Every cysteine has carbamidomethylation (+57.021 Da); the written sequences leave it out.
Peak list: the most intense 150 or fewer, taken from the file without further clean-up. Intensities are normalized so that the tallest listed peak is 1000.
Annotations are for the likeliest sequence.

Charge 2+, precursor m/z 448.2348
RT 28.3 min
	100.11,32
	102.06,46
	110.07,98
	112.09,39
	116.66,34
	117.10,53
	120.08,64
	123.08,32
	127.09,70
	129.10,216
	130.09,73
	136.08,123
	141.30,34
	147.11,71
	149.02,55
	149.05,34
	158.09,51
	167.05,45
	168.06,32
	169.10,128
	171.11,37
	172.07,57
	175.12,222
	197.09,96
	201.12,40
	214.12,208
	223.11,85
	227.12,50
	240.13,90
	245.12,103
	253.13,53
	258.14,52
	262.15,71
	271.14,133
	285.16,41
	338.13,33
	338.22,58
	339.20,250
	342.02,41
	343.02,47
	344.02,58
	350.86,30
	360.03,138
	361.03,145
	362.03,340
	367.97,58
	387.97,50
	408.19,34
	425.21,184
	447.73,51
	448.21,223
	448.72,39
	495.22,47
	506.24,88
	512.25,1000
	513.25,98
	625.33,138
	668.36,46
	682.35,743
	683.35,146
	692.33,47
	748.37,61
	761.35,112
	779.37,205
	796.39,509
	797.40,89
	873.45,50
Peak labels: imm R-NH3 at 112.09, imm Y at 136.08, y1-NH3 at 158.09, internal-GL at 171.11, internal-NG at 172.07, y1 at 175.12, b2-NH3 at 197.09, internal-LS at 201.12, b2 at 214.12, internal-GLS-H2O at 240.13, y2-NH3 at 245.12, b3-H2O at 253.13, internal-GLS at 258.14, y2 at 262.15, b3 at 271.14, internal-NGL at 285.16, internal-SYS at 338.13, y3-NH3 at 408.19, y3 at 425.21, y4-NH3 at 495.22, y4 at 512.25, y4 isotope at 513.25, y5 at 625.33, y6 at 682.35, y6 isotope at 683.35, y7-NH3 at 779.37, y7 at 796.39, y7 isotope at 797.40
Putative IDs:
#1 VNGLSYSR 99%
Modified residues: none; Calculated mass: 894.4559 Da; Matched intensity: 59%; Backbone bonds with an ion: 7 of 7; Observed mass: 894.455 Da; Residues the ladder does not order: none

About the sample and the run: The digest was prepared with trypsin.